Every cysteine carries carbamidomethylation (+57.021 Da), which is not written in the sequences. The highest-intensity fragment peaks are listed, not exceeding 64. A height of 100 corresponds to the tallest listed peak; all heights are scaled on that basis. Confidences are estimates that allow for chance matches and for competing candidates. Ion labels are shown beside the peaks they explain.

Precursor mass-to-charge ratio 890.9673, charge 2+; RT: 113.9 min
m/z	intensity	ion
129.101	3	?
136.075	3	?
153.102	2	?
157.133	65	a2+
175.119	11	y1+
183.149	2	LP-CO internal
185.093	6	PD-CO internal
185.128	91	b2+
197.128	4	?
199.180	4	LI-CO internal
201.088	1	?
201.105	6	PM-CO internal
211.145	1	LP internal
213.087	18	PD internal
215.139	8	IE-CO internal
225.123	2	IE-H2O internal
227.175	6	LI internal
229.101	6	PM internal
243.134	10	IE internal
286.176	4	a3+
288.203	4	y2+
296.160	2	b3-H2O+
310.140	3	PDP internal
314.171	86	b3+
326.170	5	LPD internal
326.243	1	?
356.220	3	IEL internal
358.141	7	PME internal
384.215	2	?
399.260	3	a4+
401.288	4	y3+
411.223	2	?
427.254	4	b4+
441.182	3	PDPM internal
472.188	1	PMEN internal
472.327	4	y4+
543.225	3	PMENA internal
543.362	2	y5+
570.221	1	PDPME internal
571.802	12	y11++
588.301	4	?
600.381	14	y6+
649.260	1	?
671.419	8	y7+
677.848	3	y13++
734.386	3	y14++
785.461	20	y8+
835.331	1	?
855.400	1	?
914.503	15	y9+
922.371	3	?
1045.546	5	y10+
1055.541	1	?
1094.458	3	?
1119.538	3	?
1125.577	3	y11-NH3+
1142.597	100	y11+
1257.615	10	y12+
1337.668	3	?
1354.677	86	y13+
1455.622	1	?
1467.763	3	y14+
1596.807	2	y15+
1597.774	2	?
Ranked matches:
* AIELPDPMENAGAALIR (confident, 99%)
Modifications: none; Monoisotopic mass: 1779.9189 Da; Precursor error: +0.6 ppm; Matched intensity: 94%; Cleavages seen: 15 of 16

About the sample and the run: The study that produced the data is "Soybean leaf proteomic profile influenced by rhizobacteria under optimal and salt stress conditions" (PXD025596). Taxon: Glycine max. Sample details: material: leaf; setting: growth chamber, vermiculite; time: 28 days after planting. Proteolysis: trypsin. The instrument was Q Exactive HF.